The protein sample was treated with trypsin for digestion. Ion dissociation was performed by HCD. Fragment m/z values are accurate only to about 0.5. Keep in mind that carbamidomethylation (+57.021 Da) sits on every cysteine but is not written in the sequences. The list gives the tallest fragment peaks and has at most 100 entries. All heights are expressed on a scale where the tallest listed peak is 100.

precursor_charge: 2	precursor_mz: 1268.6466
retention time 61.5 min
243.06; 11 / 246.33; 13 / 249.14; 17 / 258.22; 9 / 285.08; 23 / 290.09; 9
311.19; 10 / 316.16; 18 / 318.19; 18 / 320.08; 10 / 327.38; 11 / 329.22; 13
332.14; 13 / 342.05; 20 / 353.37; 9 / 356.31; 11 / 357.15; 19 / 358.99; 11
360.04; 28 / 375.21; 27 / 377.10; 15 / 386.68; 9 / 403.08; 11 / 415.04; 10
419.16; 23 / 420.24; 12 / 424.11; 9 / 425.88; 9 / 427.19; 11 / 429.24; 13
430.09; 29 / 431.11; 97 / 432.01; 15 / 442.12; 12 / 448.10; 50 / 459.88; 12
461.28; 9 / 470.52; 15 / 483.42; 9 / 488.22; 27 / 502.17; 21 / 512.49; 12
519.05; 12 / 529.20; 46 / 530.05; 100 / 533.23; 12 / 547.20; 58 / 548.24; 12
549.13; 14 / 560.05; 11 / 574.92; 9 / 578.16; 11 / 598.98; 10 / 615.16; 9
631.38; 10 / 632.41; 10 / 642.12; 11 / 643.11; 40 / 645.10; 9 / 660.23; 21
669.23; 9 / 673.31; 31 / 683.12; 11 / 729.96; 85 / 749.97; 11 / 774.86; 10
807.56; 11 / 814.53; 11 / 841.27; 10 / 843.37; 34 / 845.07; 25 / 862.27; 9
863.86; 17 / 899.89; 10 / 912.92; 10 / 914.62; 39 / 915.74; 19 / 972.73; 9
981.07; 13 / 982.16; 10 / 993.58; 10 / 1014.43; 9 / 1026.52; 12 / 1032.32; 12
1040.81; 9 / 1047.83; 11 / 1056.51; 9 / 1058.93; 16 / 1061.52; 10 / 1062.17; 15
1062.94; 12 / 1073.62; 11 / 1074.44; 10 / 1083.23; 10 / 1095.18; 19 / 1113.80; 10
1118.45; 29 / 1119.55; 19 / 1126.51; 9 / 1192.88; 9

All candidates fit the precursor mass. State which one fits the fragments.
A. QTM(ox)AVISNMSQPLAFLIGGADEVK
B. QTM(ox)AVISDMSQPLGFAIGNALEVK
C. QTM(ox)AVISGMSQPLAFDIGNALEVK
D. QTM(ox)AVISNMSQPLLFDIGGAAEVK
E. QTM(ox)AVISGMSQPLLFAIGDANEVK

B

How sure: confident, 99%
Assigned peaks:
375.21: y3
488.22: y4
673.31: y6
843.37: y8
914.62: y9
1061.52: y10
1118.45: y11
377.10: b3
448.10: b4
547.20: b5
660.23: b6
862.27: b8
357.15: y3-H2O
358.99: b3-H2O
360.04: b3-NH3
430.09: b4-H2O
431.11: b4-NH3
529.20: b5-H2O
432.01: b4-NH3 isotope
548.24: b5 isotope
915.74: y9 isotope
1119.55: y11 isotope